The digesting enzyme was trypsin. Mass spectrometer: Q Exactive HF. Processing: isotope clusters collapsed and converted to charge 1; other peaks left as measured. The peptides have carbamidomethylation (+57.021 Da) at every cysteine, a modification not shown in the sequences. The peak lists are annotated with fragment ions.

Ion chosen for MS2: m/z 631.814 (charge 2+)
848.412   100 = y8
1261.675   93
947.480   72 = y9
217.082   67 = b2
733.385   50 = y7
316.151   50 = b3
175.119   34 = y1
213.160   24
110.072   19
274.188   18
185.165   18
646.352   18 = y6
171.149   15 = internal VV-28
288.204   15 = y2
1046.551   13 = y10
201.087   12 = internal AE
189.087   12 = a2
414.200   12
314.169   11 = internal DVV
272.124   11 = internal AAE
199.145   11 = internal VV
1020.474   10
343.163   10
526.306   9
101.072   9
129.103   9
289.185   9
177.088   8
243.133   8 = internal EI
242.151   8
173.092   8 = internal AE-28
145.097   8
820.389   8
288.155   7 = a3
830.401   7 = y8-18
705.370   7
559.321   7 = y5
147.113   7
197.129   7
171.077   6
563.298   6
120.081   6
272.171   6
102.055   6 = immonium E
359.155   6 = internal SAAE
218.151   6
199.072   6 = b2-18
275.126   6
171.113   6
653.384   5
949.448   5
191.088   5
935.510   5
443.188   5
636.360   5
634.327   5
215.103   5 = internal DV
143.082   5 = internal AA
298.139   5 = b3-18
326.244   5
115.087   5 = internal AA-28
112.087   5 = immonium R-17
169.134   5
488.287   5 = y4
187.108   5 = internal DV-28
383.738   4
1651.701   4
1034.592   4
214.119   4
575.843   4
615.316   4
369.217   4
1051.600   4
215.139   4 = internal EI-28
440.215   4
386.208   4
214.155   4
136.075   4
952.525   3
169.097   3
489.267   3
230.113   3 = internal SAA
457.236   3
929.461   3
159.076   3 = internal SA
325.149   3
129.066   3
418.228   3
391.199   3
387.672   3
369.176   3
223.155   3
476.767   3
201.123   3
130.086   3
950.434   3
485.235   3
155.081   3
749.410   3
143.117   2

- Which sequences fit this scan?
  TDVVDSSAAEIR (high, 99%)

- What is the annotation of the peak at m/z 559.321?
  The identity of the m/z 559.321 peak is y5: the last 5 residues (AAEIR), charge 1+.

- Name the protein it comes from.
  histidine kinase (desK7, A0ABY3Z2I2), residues 231 to 242.

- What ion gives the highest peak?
  Peak m/z 848.412 -> y8: the last 8 residues (DSSAAEIR), charge 1+.